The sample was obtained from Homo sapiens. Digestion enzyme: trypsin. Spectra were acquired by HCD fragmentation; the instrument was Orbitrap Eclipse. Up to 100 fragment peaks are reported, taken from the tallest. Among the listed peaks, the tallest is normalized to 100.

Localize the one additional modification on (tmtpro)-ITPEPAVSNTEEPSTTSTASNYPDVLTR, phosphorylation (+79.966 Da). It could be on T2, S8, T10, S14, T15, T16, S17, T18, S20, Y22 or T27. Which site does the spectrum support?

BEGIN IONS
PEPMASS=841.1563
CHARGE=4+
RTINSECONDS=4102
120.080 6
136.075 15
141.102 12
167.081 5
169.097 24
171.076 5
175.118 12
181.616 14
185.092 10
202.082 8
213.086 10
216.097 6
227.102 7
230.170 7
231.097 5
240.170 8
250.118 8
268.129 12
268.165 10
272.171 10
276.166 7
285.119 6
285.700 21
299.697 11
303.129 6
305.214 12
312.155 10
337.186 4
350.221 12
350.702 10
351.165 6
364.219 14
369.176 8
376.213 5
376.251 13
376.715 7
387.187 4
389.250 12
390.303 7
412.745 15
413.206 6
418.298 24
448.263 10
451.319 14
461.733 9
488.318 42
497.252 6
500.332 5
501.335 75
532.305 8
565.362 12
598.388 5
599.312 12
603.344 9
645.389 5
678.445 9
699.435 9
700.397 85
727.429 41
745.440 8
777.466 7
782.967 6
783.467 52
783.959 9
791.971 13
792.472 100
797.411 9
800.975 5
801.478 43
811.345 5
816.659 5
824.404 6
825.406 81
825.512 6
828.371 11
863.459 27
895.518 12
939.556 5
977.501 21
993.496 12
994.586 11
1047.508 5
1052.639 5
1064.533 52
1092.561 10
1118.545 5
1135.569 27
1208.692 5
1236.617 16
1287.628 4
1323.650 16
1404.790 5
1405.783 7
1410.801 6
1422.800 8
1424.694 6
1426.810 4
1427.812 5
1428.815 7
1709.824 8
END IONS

Modified at T2: (tmtpro)-IT(ph)PEPAVSNTEEPSTTSTASNYPDVLTR. T2 fits b_2 at 599.312, b_4 at 825.406 and b_6 at 993.496; the alternative, S8, fails to. T2 accounts for b_2 at 599.312, b_4 at 825.406 and b_6 at 993.496, which T10 cannot do. It is T2, and not S14, that fits b_2 at 599.312, b_4 at 825.406 and b_6 at 993.496.

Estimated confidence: confident
Interpreted peaks:
* 136.08 = Y immonium
* 141.10 = internal PA-CO
* 167.08 = internal PS-H2O
* 169.10 = internal PA
* 175.12 = y_1
* 185.09 = internal PS
* 202.08 = internal SN
* 213.09 = internal PD
* 216.10 = internal NT
* 227.10 = internal PE
* 231.10 = internal TE
* 268.17 = internal PAV
* 276.17 = y_2
* 285.12 = internal SNT-H2O
* 303.13 = internal SNT
* 305.21 = whole tag
* 312.16 = internal PDV
* 350.70 = y_6²⁺
* 387.19 = internal PSTT
* 389.25 = y_3
* 390.30 = a_1
* 418.30 = b_1
* 488.32 = y_4
* 501.34 = b_2-H3PO4
* 598.39 = b_3-H3PO4
* 599.31 = b_2
* 603.34 = y_5
* 700.40 = y_6
* 727.43 = b_4-H3PO4
* 797.41 = a_4
* 816.66 = parent-H3PO4⁴⁺
* 825.41 = b_4
* 863.46 = y_7
* 895.52 = b_6-H3PO4
* 977.50 = y_8
* 993.50 = b_6
* 994.59 = b_7-H3PO4
* 1047.51 = y_9-NH3
* 1064.53 = y_9
* 1092.56 = b_7
* 1118.55 = y_10-NH3
* 1135.57 = y_10
* 1236.62 = y_11
* 1323.65 = y_12
* 1424.69 = y_13
* 1709.82 = y_16